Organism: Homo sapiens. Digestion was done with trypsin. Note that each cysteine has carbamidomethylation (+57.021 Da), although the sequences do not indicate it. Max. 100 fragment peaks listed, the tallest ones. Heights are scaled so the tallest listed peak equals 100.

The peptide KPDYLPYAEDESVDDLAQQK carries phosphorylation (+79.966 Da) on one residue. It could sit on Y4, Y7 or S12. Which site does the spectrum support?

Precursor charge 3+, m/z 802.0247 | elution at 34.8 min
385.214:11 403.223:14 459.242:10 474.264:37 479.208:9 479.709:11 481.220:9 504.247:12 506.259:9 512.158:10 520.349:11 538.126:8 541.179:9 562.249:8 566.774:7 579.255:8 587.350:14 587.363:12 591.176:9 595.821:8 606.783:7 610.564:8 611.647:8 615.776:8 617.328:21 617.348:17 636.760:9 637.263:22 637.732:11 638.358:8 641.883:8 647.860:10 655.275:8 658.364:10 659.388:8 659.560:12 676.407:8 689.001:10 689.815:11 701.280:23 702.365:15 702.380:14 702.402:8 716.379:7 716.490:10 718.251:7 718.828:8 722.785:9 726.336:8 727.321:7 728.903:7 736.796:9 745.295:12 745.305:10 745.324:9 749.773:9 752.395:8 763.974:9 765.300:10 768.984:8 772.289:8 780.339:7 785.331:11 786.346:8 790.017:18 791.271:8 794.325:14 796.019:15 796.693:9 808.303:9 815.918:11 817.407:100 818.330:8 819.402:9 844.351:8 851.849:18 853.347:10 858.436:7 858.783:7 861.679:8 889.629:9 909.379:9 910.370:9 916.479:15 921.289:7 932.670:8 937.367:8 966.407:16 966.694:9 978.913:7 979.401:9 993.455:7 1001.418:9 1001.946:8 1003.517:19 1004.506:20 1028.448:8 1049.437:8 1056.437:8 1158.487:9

A fit to b4 at 504.247 and b5 at 617.328 is obtained with Y7 and not with Y4. On the basis of b7^2+ at 479.208, b11^2+ at 701.280 and y9 at 1003.517, the site that fits is Y7, not S12. The modification is placed on Y7, which gives KPDYLPY(+79.97)AEDESVDDLAQQK.

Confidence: confident, 98%
Ion assignments: y7 at 817.407, y4 at 474.264, b11^2+ at 701.280, b5 at 617.328, y9 at 1003.517, b14^2+ at 851.849, y8 at 916.479, parent-18^3+ at 796.019, y3 at 403.223, y5 at 587.350, y6 at 702.380, b13^2+ at 794.325, b4 at 504.247, b13-18^2+ at 785.331, b7^2+ isotope at 479.709, b7^2+ at 479.208, b15^2+ at 909.379, b10^2+ at 636.760, b17^2+ at 1001.418, b18-18^2+ at 1056.437, y11-17^2+ at 615.776, b8 at 1028.448, b9^2+ at 579.255, y10^2+ at 566.774